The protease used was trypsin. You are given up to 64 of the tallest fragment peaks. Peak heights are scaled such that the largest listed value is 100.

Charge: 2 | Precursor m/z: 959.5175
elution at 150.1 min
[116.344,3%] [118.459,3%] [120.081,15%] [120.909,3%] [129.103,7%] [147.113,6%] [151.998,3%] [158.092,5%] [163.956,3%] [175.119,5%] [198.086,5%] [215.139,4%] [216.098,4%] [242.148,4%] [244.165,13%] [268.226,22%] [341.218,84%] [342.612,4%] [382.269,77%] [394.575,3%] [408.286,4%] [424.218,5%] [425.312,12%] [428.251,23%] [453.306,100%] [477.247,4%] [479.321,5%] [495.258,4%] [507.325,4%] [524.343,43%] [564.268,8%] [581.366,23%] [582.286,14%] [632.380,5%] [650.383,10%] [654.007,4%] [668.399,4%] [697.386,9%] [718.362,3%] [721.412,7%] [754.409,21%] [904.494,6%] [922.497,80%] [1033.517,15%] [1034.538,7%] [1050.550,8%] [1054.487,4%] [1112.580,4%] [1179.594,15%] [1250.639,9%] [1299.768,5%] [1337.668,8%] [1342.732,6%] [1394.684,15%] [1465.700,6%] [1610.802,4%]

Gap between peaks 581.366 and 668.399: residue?
The distance between the peaks is 87.033, which fits the residue mass of serine (S), 87.032.

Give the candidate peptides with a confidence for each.
[Myristoyl]-GNAAGSAEQPAGPTASPPK (prob. 90%)

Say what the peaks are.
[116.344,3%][unassigned] [118.459,3%][unassigned] [120.081,15%][unassigned] [120.909,3%][unassigned] [129.103,7%][y1-H2O] [147.113,6%][y1] [151.998,3%][unassigned] [158.092,5%][unassigned] [163.956,3%][unassigned] [175.119,5%][unassigned] [198.086,5%][AGS-H2O internal] [215.139,4%][unassigned] [216.098,4%][AGS internal] [242.148,4%][unassigned] [244.165,13%][y2] [268.226,22%][b1] [341.218,84%][y3] [342.612,4%][unassigned] [382.269,77%][b2] [394.575,3%][unassigned] [408.286,4%][unassigned] [424.218,5%][PAGPT internal] [425.312,12%][a3] [428.251,23%][y4] [453.306,100%][b3] [477.247,4%][unassigned] [479.321,5%][unassigned] [495.258,4%][PAGPTA internal] [507.325,4%][unassigned] [524.343,43%][b4] [564.268,8%][unassigned] [581.366,23%][b5] [582.286,14%][unassigned] [632.380,5%][unassigned] [650.383,10%][b6-H2O] [654.007,4%][unassigned] [668.399,4%][b6] [697.386,9%][y7] [718.362,3%][unassigned] [721.412,7%][unassigned] [754.409,21%][y8] [904.494,6%][y10-H2O] [922.497,80%][y10] [1033.517,15%][unassigned] [1034.538,7%][unassigned] [1050.550,8%][y11] [1054.487,4%][unassigned] [1112.580,4%][unassigned] [1179.594,15%][y12] [1250.639,9%][y13] [1299.768,5%][unassigned] [1337.668,8%][y14] [1342.732,6%][unassigned] [1394.684,15%][y15] [1465.700,6%][unassigned] [1610.802,4%][unassigned]

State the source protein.
Formin-like protein 1 (Fmnl1, Q9JL26), residues 2 to 20.

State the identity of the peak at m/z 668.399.
At m/z 668.399 the ion is b6, which denotes the first 6 residues (GNAAGS), charge 1+.

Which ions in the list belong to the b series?
b1, b2, b3, b4, b5 and b6.